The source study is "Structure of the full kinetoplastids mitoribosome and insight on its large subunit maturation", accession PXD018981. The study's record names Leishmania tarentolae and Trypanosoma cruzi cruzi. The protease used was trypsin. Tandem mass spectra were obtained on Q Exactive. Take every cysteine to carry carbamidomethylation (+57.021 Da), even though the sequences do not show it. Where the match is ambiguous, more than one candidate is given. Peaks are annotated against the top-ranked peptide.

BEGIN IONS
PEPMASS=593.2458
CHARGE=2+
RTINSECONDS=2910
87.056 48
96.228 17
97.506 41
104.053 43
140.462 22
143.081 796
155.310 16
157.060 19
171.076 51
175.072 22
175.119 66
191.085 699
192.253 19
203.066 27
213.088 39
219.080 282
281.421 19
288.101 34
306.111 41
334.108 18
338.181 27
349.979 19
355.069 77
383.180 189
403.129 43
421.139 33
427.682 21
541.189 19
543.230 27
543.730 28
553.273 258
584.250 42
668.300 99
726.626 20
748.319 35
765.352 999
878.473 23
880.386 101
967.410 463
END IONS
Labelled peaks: 175.12 -> y1+, 338.18 -> y2+, 553.27 -> y4+, 668.30 -> y5+, 765.35 -> y6+, 383.18 -> y6++, 880.39 -> y7+, 967.41 -> y8+, 219.08 -> b2+, 306.11 -> b3+, 421.14 -> b4+, 748.32 -> y6-NH3+, 288.10 -> b3-H2O+, 403.13 -> b4-H2O+, 191.09 -> a2+, 175.07 -> int. SD-CO, 203.07 -> int. SD, 213.09 -> int. DP, 334.11 -> int. MSD, 104.05 -> Imm-M
Potential peptides:
  SMSDPDSQYR [high]
Elemental formula: C47H72N14O20S | Precursor error: +0.2 ppm | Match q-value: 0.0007